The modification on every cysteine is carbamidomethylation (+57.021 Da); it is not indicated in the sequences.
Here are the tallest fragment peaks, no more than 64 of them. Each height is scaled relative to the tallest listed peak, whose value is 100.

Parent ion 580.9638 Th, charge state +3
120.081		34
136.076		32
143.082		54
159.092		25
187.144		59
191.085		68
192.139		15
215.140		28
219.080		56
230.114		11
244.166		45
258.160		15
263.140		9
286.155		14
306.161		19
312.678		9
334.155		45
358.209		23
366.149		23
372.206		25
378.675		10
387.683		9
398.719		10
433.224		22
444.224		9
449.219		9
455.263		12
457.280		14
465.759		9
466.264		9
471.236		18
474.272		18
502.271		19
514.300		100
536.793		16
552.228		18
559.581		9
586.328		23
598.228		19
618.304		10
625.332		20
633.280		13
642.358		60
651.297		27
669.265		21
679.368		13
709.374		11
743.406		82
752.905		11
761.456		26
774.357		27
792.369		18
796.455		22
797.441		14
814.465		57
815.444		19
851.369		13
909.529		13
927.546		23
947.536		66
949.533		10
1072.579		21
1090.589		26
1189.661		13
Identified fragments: {"514.300": "y5", "743.406": "y7", "191.085": "a2", "642.358": "y6", "219.080": "b2", "244.166": "y2", "334.155": "int. FW", "120.081": "Imm-F", "136.076": "Imm-Y", "651.297": "b5", "1090.589": "y10", "159.092": "Imm-W", "372.206": "y7(2+)", "366.149": "b3", "358.209": "y3", "586.328": "y11-H2O(2+)", "433.224": "int. FWV", "1072.579": "y10-H2O", "625.332": "y6-NH3", "306.161": "int. FW-CO", "552.228": "b4", "536.793": "y10-H2O(2+)", "258.160": "int. WV-CO", "457.280": "y4", "286.155": "int. WV", "679.368": "y12-H2O(2+)", "1189.661": "y11", "455.263": "y9-H2O(2+)", "752.905": "y13-H2O(2+)", "230.114": "int. TQ", "398.719": "y8-H2O(2+)", "449.219": "int. WVY", "263.140": "int. VY"}
Match: SMFWVYLATQGVNPK [0.99]
Calculated mass: 1739.8705 Da
Error: -0.5 ppm
Explained intensity: 59%
Source protein: Nuclear nucleic acid-binding protein C1D (C1D, Q13901)
Location: 65-79

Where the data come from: The sample material stems from Homo sapiens. Fragmented using HCD.